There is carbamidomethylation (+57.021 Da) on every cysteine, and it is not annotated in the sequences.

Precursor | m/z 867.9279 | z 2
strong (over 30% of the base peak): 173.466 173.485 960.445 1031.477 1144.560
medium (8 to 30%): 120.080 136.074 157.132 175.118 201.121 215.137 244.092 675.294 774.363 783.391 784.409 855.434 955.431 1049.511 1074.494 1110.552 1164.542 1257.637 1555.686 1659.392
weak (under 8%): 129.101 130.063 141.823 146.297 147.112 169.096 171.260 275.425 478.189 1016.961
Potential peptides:
#1 YAQDLLAWVEENQR | 0.99
Molecular formula: C77H115N21O25
Calculated mass: 1733.8373 Da
Cleavages seen: 7 of 13
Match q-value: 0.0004
Assigned peaks: 136.074 [immonium Y]; 175.118 [y1+]; 478.189 [b4+]; 675.294 [y5+]; 774.363 [y6+]; 960.445 [y7+]; 1031.477 [y8+]; 1144.560 [y9+]; 1257.637 [y10+]

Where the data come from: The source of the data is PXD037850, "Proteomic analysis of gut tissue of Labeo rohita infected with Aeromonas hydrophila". Derived from Labeo rohita. Recorded for this sample: material: intestine tissue; treatment: vehicle (PBS injection); time: 48 hours post infection. enzyme=trypsin. For these measurements the instrument was Orbitrap Fusion and fragmentation was done by HCD.